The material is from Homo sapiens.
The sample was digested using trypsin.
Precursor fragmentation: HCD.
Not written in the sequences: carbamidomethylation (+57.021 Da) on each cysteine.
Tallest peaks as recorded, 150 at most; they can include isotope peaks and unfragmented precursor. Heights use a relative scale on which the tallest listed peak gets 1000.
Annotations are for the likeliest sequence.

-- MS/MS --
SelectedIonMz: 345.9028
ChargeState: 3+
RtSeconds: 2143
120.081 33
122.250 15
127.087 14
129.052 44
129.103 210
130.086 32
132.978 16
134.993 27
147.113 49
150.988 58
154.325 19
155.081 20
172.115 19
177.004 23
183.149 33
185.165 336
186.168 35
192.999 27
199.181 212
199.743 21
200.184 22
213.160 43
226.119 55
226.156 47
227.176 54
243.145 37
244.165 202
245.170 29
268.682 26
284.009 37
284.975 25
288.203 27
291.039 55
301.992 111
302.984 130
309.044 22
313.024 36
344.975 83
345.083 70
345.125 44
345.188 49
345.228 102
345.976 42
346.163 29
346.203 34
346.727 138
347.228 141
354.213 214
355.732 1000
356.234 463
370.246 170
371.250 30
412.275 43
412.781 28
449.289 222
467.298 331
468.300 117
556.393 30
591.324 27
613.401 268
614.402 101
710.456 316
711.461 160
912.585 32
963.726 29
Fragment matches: 127.087 internal PG-CO | 129.103 y1-H2O | 130.086 y1-NH3 | 147.113 y1 | 155.081 internal PG | 185.165 a2 | 186.168 a2 13C | 199.181 internal IL-CO | 200.184 internal IL-CO 13C | 213.160 b2 | 226.119 internal PGA | 226.156 y2-H2O | 227.176 internal IL | 244.165 y2 | 245.170 y2 13C | 354.213 internal PGAK | 355.732 y7++ | 356.234 y7++ 13C | 370.246 internal GAKI | 371.250 internal GAKI 13C | 412.275 y8++ | 467.298 internal PGAKI | 468.300 internal PGAKI 13C | 613.401 y6 | 614.402 y6 13C | 710.456 y7 | 711.461 y7 13C
Peptide matches: {"VILPGAKIPK": 0.99}
Modifications: none | Formula: C50H90N12O11 | Theoretical neutral mass: 1034.6852 Da | Mass error: +1.3 ppm | Share of listed intensity explained: 70% | Bond coverage: 5 of 9 | Precursor neutral mass: 1034.687 Da